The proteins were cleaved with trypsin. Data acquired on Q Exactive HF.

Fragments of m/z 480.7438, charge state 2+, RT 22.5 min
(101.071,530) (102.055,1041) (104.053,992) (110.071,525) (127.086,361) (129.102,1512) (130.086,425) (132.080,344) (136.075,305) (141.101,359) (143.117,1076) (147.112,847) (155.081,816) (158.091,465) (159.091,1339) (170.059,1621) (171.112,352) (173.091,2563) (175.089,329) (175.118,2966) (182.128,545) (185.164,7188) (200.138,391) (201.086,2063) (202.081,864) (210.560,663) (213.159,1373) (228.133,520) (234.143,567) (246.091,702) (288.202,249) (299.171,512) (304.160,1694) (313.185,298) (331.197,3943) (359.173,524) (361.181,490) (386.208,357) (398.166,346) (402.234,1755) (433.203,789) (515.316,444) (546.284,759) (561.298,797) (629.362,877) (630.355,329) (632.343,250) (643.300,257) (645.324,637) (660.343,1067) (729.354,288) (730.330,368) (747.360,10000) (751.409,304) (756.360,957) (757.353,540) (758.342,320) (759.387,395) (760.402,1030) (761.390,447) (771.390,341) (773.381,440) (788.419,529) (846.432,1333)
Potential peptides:
#1 AEMNIAPSK - very strong
Modified residues: none
Calculated monoisotopic mass: 959.4746 Da
Precursor error: -1.6 ppm
Bond coverage: 7 of 8
Residues whose order the peaks leave open: A1-E2
Labelled peaks: immonium E 102.055; immonium M 104.053; y1-H2O 129.102; y1-NH3 130.086; y1 147.112; a2 173.091; b2 201.086; y2 234.143; internal NIA 299.171; y3-H2O 313.185; y3 331.197; internal MNI 359.173; y4 402.234; y5 515.316; y6 629.362; y7 760.402